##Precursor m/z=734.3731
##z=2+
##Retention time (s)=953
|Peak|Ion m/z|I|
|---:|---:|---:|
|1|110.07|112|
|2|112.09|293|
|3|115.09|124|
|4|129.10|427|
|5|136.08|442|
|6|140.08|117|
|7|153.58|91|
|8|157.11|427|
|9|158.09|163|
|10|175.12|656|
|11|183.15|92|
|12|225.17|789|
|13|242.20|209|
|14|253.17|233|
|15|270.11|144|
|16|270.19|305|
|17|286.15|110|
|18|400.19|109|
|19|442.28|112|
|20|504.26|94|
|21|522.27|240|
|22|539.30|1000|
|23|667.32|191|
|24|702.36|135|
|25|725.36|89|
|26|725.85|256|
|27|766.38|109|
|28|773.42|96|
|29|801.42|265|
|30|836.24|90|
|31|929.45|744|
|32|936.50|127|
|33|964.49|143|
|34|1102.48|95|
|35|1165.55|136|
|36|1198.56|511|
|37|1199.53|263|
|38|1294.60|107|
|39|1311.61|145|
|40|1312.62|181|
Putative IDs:
  RLPGDYVYSNQR | 0.99
Monoisotopic mass: 1466.7266 Da | Mass error: +3.4 ppm | Backbone bonds with an ion: 8 of 11 | Organism: Nitrospira moscoviensis | Specificity: one end was not made by the enzyme
Fragment assignments: b5 = 539.30, y7 = 929.45, y1 = 175.12, y10 = 1198.56, Y immonium = 136.08, y1-H2O = 157.11, b2 = 270.19, R-NH3 immonium = 112.09, b7 = 801.42, prec-NH3++ = 725.85, b5-NH3 = 522.27, b2-NH3 = 253.17, a2 = 242.20, y5 = 667.32, y11 isotope = 1312.62, y1-NH3 = 158.09, y11 = 1311.61, internal PGD = 270.11, b8 = 964.49, b10 = 1165.55, b6 = 702.36, a8 = 936.50, y2-NH3 = 286.15, y3-NH3 = 400.19, y6 = 766.38, y11-NH3 = 1294.60, y4 = 504.26, prec-H2O++ = 725.36

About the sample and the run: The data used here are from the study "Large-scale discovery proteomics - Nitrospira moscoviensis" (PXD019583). Sample species: Nitrospira moscoviensis. Conditions of this sample: strain: M-1; genome: NZ_CP011801.1; material: cells; medium: NOB mineral salts medium with nitrite; setting: membrane bioreactor, steady state; extract: membrane protein fraction (DDM solubilised). The peptides come from proteins digested with trypsin. Mass spectrometer: Q Exactive.